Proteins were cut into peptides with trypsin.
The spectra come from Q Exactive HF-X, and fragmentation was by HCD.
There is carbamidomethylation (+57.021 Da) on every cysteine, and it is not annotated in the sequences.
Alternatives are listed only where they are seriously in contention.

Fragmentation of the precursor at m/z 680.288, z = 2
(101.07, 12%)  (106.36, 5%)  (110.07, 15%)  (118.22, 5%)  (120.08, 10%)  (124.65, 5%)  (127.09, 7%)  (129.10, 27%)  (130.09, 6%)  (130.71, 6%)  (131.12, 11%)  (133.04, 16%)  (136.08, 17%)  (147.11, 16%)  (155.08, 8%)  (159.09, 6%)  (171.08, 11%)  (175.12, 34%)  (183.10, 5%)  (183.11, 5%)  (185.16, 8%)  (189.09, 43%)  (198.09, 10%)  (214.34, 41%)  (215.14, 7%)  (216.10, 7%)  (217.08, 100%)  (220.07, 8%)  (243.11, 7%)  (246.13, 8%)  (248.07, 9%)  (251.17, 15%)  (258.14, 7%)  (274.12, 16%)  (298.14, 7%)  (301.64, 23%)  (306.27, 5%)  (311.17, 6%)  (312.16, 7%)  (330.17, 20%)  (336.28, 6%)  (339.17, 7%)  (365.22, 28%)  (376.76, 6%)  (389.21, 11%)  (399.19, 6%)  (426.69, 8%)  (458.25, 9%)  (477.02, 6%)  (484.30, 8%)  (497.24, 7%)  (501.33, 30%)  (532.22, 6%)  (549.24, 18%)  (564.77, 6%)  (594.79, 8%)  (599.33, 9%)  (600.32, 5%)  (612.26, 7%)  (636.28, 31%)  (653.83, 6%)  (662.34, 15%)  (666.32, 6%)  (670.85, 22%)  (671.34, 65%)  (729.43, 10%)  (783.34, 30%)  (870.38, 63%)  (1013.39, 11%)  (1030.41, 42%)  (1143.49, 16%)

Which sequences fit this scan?
SELCSFSCNQK (99%)

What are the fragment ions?
101.07: immonium Q
120.08: immonium F
129.10: y1-18
130.09: y1-17
133.04: immonium C(cam)
147.11: y1
189.09: a2
217.08: b2
220.07: int. CS-28
243.11: int. NQ
246.13: int. LC-28
248.07: int. CS
258.14: y2-17
274.12: int. LC
312.16: b3-18
330.17: b3
389.21: y3
426.69: y7-18^2
532.22: y4-17
549.24: y4
636.28: y5
783.34: y6
870.38: y7
1013.39: y8-17
1030.41: y8
1143.49: y9

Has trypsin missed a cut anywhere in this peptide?
No missed sites.

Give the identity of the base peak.
You are looking at b2 at m/z 217.08, which corresponds to the first 2 residues (SE), charge 1+.